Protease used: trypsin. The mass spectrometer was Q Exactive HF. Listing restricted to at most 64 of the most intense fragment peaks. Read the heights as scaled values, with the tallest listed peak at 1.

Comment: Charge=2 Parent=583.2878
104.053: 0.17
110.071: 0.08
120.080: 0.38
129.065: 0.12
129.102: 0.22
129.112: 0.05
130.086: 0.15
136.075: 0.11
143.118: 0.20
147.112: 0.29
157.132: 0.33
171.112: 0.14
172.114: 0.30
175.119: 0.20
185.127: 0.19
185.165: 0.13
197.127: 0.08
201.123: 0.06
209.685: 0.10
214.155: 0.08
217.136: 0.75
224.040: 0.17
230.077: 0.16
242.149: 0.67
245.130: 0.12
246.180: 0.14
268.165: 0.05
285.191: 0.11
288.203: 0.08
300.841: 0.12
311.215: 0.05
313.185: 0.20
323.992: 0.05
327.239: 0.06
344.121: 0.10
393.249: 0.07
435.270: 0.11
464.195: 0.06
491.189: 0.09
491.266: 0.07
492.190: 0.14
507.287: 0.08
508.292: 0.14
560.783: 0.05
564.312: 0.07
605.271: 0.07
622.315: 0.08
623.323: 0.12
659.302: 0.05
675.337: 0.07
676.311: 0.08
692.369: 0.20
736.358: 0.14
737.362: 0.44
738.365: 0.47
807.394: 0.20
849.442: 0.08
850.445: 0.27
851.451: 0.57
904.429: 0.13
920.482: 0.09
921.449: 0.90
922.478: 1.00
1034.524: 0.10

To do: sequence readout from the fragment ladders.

The precursor has m/z 583.2878 and charge 2+, which gives a neutral mass of 1164.561 Da.

The y series is read from the C-terminus and starts from water plus a proton (19.018):
y1 175.119: +156.101 = R
y2 288.203: +113.084 = L/I
y3 435.270: +147.067 = F
y4 564.312: +129.042 = E
y5 692.369: +128.057 = Q
y6 807.394: +115.025 = D
y8 1034.524: +227.130 = a gap consistent with A + R, or L/I + N, or Q + V
Last y ion to MH+: 131.04 = M

Result: M<gap 227.130>DQEFLR, incomplete where a mass is shown. Any L could be I.

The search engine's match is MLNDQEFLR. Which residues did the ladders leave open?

227.130: LN, 227.127 by calculation
The peptide's calculated mass is 1164.560 Da.

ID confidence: 99%
Annotated peaks: a2 at 217.136, immonium F at 120.080, y1 at 175.119, y5 at 692.369, y6 at 807.394, immonium M at 104.053, b2 at 245.130, y3 at 435.270, y8 at 1034.524, y2 at 288.203, y4 at 564.312, immonium R at 129.112